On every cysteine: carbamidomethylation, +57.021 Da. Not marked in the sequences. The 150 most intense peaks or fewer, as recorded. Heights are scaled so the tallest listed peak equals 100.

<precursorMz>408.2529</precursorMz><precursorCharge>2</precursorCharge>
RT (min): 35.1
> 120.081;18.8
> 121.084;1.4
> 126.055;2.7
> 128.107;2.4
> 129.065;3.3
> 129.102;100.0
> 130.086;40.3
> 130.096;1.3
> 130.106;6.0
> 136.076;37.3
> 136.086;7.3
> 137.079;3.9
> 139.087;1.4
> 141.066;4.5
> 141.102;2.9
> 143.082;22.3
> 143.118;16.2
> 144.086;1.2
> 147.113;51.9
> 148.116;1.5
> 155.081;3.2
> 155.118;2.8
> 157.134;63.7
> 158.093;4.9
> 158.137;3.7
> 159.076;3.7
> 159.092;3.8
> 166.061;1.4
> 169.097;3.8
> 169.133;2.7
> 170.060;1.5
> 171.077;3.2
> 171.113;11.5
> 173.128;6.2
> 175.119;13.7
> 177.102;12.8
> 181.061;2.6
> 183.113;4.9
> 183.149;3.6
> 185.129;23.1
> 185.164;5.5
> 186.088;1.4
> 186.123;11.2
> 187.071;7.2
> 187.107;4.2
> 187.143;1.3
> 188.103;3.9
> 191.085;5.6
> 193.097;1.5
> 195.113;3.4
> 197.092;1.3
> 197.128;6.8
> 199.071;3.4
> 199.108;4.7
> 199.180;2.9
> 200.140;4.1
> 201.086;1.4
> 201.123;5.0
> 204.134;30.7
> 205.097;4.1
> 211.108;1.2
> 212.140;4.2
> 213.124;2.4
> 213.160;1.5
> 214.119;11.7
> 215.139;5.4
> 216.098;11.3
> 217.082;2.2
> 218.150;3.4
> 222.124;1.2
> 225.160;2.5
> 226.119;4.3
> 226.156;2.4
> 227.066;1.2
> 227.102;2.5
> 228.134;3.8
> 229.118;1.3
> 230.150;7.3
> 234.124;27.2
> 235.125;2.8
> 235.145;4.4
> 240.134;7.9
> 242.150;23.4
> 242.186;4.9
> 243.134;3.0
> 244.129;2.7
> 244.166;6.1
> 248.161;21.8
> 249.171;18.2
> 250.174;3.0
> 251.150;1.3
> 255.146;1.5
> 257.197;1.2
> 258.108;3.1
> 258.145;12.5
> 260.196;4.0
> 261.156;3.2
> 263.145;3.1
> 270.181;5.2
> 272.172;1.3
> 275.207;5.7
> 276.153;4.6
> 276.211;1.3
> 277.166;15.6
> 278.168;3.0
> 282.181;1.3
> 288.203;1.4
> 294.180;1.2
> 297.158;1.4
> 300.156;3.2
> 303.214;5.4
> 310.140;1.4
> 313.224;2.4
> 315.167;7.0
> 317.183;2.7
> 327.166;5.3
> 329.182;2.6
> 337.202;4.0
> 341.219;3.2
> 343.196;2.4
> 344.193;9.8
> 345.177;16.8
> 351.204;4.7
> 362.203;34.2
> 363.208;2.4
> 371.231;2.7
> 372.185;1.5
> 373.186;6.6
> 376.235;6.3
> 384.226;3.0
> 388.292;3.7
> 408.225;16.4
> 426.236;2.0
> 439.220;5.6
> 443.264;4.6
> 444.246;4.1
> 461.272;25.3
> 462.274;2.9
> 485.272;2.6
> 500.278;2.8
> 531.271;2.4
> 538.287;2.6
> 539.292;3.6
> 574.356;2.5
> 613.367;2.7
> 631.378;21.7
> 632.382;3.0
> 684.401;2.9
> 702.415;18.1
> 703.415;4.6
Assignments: y1 147.11, y2 248.16, y3 362.20, y4 461.27, y5 574.36, y6 631.38, y7 702.42, b2 185.13, b3 242.15, y1-H2O 129.10, y1-NH3 130.09, y2-H2O 230.15, y3-H2O 344.19, y3-NH3 345.18, y4-H2O 443.26, y4-NH3 444.25, y6-H2O 613.37, y7-H2O 684.40, y7-NH3++ 343.20, a2 157.13, int(GIV) 270.18, int(VNT-H2O) 297.16, int(VNT) 315.17, int(AGIV) 341.22, int(GIVN) 384.23, y1-H2O iso1 130.11, y1 iso1 148.12, a2 iso1 158.14, y3 iso1 363.21, y4 iso1 462.27, y6 iso1 632.38, y7 iso1 703.42
Sequence: LAGIVNTK - 0.99
Mods: none; Monoisotopic mass: 814.4913 Da; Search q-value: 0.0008; Protein match: Galactose/methyl galactoside import ATP-binding protein MglA (mglA, Q73KK2); Protein's organism: Treponema denticola; Residues the ladder does not order: none

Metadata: The sample was obtained from Treponema denticola ATCC 35405. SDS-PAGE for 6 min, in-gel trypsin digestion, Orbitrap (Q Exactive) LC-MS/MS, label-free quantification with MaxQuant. Experimental condition: strain: ATCC 35405. Digestion enzyme: trypsin. Instrument used: Q Exactive.